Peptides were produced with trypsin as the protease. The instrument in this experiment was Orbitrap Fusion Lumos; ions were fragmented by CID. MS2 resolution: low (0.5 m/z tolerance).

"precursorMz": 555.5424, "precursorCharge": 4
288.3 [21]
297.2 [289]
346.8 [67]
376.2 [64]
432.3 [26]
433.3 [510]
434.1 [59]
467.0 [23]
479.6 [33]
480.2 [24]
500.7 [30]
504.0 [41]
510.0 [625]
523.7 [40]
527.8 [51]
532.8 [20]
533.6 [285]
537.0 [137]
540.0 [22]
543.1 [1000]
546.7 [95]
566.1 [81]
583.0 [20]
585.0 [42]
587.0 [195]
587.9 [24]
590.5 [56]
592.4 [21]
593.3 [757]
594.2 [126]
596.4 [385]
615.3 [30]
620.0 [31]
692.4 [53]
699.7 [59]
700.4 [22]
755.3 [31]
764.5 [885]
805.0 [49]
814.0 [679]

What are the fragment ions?
b(12)^3 543.1
b(11)^2 764.5
y(3) 593.3
b(12)^2 814.0
b(11)^3 510.0
y(2) 433.3
b(13)^3 596.4
y(3)^2 297.2
b(12)-H2O^3 537.0
y(3) isotope 594.2
y(1) 376.2
y(2) isotope 434.1
y(4) 692.4
b(9)^2 620.0
b(2) 480.2

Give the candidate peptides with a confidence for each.
[TMT6plex]-LHTGERPFAC[Carbamidomethyl]EVC[Carbamidomethyl]GK[TMT6plex], probability 99%

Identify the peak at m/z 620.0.
The identity of the m/z 620.0 peak is b(9)^2: the first 9 residues (LHTGERPFA), charge 2+.

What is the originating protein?
Zinc finger protein 574 (ZNF574, Q6ZN55), residues 787 to 801.

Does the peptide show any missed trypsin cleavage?
Count: 0.